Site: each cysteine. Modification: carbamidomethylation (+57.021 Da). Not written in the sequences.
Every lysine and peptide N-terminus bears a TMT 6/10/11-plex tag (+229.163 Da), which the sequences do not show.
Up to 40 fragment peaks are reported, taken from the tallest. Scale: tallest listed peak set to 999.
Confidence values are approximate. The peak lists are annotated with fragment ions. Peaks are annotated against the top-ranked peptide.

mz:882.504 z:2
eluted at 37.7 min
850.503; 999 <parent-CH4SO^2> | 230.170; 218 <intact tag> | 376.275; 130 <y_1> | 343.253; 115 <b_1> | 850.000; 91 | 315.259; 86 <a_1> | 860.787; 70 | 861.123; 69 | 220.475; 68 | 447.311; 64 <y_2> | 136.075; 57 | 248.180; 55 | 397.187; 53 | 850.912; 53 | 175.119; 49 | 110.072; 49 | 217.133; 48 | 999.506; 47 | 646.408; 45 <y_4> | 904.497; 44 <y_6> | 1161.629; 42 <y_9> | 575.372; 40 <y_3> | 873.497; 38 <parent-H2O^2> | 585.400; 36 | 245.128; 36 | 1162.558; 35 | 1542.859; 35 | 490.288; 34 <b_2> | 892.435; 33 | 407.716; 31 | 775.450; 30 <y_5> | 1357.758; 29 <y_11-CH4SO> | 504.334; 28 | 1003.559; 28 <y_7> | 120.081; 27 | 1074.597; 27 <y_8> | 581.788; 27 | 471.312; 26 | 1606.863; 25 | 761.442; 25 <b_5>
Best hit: IM(+15.99)LSAVEEAQAK
Est. probability: 0.99
Mods: oxidation on M2; Formula: C71[13C]8H136N16[15N]2O24S; Matched intensity: 66%; Cleavages seen: 11 of 11; Precursor neutral mass: 1762.993 Da

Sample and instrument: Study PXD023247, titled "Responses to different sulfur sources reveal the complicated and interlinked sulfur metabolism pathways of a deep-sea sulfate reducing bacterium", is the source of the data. The sample was obtained from Oceanidesulfovibrio marinus. The sample: run type: fraction series; strain: CS1; material: cells. Peptides were produced with trypsin as the protease. Acquisition: HCD on Q Exactive Plus.